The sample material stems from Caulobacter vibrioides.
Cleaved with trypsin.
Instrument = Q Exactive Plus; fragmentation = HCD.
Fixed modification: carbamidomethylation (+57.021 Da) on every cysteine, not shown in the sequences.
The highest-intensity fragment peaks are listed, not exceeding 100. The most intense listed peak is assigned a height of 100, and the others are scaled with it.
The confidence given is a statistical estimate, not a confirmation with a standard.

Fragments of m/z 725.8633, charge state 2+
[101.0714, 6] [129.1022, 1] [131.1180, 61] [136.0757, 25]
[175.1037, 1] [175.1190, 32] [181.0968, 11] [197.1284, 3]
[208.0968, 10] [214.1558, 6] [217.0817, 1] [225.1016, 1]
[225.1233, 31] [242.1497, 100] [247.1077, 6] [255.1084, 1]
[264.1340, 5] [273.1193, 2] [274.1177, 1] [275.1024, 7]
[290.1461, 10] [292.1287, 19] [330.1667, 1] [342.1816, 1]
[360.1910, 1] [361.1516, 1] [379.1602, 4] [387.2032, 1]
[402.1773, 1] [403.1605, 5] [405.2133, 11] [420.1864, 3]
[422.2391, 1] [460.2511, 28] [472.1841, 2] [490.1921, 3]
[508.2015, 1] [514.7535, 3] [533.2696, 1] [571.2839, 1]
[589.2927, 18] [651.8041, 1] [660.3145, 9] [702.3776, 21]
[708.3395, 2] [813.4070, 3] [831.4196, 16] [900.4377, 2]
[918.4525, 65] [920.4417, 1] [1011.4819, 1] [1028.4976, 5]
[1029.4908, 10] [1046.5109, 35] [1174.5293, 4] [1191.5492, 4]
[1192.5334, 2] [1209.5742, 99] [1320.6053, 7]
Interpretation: LQYQSEIEGIDR (prob. 99%)
Modifications: none | Theoretical neutral mass: 1449.7100 Da | Precursor mass error: +1.4 ppm | Share of listed intensity explained: 81% | Residues the ladder does not order: L1-Q2, G9-I10
Identified fragments: {"y1": 175.1190, "y2": 290.1461, "y4": 460.2511, "y5": 589.2927, "y6": 702.3776, "y7": 831.4196, "y8": 918.4525, "y9": 1046.5109, "y10": 1209.5742, "b2": 242.1497, "b3": 405.2133, "b4": 533.2696, "y2-NH3": 273.1193, "y5-H2O": 571.2839, "y7-H2O": 813.4070, "y8-H2O": 900.4377, "y9-H2O": 1028.4976, "y9-NH3": 1029.4908, "y9-H2O++": 514.7535, "y11-NH3": 1320.6053, "y11-H2O++": 660.3145, "b2-NH3": 225.1233, "b3-H2O": 387.2032, "a2": 214.1558, "int(SE)": 217.0817, "int(QY-CO)": 264.1340, "int(QY)": 292.1287, "int(SEI)": 330.1667, "int(YQS-H2O)": 361.1516, "int(YQS)": 379.1602, "int(QYQ)": 420.1864, "int(YQSE)": 508.2015, "Q immonium": 101.0714, "Y immonium": 136.0757}